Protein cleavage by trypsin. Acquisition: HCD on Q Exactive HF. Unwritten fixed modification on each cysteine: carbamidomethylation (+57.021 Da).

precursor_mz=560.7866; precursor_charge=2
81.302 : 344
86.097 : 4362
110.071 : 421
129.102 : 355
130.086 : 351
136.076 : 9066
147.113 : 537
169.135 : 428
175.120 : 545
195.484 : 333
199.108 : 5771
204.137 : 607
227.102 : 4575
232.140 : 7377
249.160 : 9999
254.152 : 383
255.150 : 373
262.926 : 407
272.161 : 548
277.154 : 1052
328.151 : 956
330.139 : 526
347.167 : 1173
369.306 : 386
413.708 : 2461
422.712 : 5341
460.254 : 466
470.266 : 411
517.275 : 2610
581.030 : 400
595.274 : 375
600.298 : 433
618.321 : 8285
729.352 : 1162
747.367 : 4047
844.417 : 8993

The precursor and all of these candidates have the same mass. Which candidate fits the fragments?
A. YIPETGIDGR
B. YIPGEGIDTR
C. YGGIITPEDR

Candidate A: YIPETGIDGR.

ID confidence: almost certain, 99%
Labelled peaks: 86.097 (immonium L/I) | 136.076 (immonium Y) | 175.120 (y1+) | 199.108 (int PE-CO) | 227.102 (int PE) | 232.140 (y2+) | 249.160 (a2+) | 254.152 (int TGI-H2O) | 272.161 (int TGI) | 277.154 (b2+) | 328.151 (int PET) | 330.139 (y3-NH3+) | 347.167 (y3+) | 413.708 (y8-H2O++) | 422.712 (y8++) | 460.254 (y4+) | 517.275 (y5+) | 618.321 (y6+) | 729.352 (y7-H2O+) | 747.367 (y7+) | 844.417 (y8+)